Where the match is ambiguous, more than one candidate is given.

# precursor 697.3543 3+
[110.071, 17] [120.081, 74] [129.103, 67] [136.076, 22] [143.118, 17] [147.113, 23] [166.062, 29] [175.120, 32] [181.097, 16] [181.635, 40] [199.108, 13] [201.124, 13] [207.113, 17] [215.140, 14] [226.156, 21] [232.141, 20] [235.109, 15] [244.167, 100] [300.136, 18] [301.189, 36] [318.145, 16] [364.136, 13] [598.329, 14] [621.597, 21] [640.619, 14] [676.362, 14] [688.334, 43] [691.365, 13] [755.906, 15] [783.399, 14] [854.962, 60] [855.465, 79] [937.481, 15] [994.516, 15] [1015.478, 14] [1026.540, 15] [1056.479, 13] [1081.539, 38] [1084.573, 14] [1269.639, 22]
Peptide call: FSM[+15.9949]PTLKGEGPDVD[+57.0215]VSLPK
Match confidence: 0.20
Alternatives: FSM[+15.9949]PTLKGEGPD[+57.0215]VDVSLPK, 0.10; FSM[+15.9949]PTLKGE[+57.0215]GPDVDVSLPK, 0.05
The peaks do not settle the modification site.
Observed mass: 2089.041 Da
Peak identities for the leading candidate:
| m/z | ion |
|---|---|
| 147.113 | y1 +K |
| 244.167 | y2 +P |
| 1026.540 | y9 |
| 1269.639 | y12 +GEG |
| 755.906 | y14(2+) +LK |
| 854.962 | y16(2+) +PT |
| 235.109 | b2 +FS |
| 688.334 | b13(2+) |
| 129.103 | y1-18 |
| 226.156 | y2-18 |
| 318.145 | b3-64 |
| 364.136 | b3-18 |
| 207.113 | a2 |
| 120.081 | imm F |
| 855.465 | y16(2+) isotope |

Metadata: Source organism: Mus musculus. Enzyme: trypsin. The instrument was Orbitrap Eclipse, and the fragmentation method was HCD.